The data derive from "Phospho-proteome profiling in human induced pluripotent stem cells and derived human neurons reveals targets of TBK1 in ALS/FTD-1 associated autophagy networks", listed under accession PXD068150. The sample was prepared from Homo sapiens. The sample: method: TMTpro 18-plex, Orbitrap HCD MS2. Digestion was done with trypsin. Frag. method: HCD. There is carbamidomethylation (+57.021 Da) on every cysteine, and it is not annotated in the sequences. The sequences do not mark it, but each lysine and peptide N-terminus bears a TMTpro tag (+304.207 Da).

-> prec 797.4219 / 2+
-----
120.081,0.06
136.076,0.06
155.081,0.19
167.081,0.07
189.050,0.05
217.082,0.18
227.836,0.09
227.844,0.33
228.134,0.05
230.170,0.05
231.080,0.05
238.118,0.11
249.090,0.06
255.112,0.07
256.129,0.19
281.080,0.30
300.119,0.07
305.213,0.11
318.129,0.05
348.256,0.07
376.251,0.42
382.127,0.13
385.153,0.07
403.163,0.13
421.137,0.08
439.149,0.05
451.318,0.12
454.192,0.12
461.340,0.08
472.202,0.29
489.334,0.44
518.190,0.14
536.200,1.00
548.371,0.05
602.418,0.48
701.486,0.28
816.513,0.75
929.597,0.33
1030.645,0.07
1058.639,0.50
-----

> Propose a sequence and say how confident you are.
{"AILVDLEPGTM[+15.9949]D": 0.99}

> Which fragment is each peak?
  155.081 internal PG
  217.082 y2-CH4SO
  231.080 internal TM[+15.9949]-H2O
  238.118 internal PGT-H2O
  249.090 internal TM[+15.9949]
  256.129 internal PGT
  281.080 y2
  305.213 intact tag
  318.129 y3-CH4SO
  348.256 a1
  376.251 b1
  382.127 y3
  403.163 internal PGTM[+15.9949]
  421.137 y4-H2O
  439.149 y4
  461.340 a2
  472.202 y5-CH4SO
  489.334 b2
  518.190 y5-H2O
  536.200 y5
  602.418 b3
  701.486 b4
  816.513 b5
  929.597 b6
  1030.645 a7
  1058.639 b7

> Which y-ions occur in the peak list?
y2, y3, y4 and y5.

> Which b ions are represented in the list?
b1, b2, b3, b4, b5, b6 and b7.

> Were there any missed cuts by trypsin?
The peptide contains none.